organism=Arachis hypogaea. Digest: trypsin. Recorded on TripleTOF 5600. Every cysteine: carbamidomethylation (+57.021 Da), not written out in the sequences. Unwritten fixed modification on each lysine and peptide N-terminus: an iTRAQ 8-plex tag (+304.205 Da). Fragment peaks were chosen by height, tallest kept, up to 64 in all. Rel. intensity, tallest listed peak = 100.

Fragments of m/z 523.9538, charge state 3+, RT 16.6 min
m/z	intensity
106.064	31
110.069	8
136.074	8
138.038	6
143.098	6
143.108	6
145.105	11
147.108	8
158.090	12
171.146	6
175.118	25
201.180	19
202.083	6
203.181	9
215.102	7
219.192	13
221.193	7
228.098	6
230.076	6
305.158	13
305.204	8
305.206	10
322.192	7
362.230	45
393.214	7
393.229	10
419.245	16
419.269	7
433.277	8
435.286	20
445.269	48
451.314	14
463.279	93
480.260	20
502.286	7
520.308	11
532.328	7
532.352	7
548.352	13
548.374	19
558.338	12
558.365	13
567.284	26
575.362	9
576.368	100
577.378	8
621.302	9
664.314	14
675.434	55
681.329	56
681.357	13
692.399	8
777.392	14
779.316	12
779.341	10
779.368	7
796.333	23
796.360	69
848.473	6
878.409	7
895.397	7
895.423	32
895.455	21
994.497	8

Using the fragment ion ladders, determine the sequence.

With a charge of 3+, the precursor at m/z 523.9538 amounts to 1568.840 Da as a neutral molecule.

Start at 19.018 (water plus a proton) and follow the y series from the C-terminus:
y1 175.118: +156.100 = R
y2 322.192: +147.074 = F
y3 393.229: +71.037 = A
y4 480.260: +87.031 = S
y5 567.284: +87.024 = S
y6 681.329: +114.045 = N
y7 796.360: +115.031 = D
y8 895.423: +99.063 = V
y9 994.497: +99.074 = V
From the last y ion up to MH+: 575.35 = a gap that fits D + R, after taking off the terminal +304.21 (order open)

The b ions, taken from the N-terminus, build up from a proton (1.007):
b1 362.230: +361.223 = G with the terminal +304.21
b2 463.279: +101.049 = T
b3 576.368: +113.089 = L/I
b4 675.434: +99.066 = V

The assignment is GTIVVDNSSAFR, and calculation gives its mass as 1568.847 Da. Telling L from I takes more than these masses.

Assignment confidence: 0.99
Fragment assignments: [(158.090, "y1-17"), (175.118, "y1"), (202.083, "int. NS"), (215.102, "int. VD"), (230.076, "int. DN"), (305.158, "y2-17"), (322.192, "y2"), (362.230, "b1"), (393.229, "y3"), (435.286, "a2"), (445.269, "b2-18"), (463.279, "b2"), (480.260, "y4"), (548.374, "a3"), (558.365, "b3-18"), (567.284, "y5"), (576.368, "b3"), (664.314, "y6-17"), (675.434, "b4"), (681.329, "y6"), (779.341, "y7-17"), (796.360, "y7"), (878.409, "y8-17"), (895.423, "y8"), (994.497, "y9")]